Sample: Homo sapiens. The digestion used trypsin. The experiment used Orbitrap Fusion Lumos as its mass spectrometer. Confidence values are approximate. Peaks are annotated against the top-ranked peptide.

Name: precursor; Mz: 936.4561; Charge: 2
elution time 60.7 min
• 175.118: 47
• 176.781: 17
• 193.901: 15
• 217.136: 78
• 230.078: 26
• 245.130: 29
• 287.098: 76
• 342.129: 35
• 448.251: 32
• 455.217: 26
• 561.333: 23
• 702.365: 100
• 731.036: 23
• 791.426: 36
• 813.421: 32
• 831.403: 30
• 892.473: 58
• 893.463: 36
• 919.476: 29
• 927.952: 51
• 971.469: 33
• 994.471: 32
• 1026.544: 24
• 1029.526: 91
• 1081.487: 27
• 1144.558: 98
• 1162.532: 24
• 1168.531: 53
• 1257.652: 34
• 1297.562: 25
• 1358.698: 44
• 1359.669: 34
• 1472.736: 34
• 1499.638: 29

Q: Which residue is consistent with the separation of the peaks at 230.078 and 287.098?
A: The gap comes to 57.020. The residue that fits is glycine (G), residue mass 57.021.

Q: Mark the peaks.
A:
  175.12 y1+
  230.08 b2+
  287.10 b3+
  448.25 y4+
  561.33 y5+
  791.43 y7+
  813.42 y15-NH3++
  892.47 y8+
  927.95 prec-NH3++
  1029.53 y9+
  1081.49 b10+
  1144.56 y10+
  1257.65 y11+
  1358.70 y12+
  1472.74 y13+

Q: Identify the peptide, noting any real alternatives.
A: DNGLNTLDHTTEISVSR
ID confidence: almost certain, 99%
Alternatives: none
Likely also present: MLEDSESSYEPDELTK (2+, m/z 936.90): b2+ 245.13, y6+ 702.37, y8+ 994.47, y10+ 1168.53, y13+ 1499.64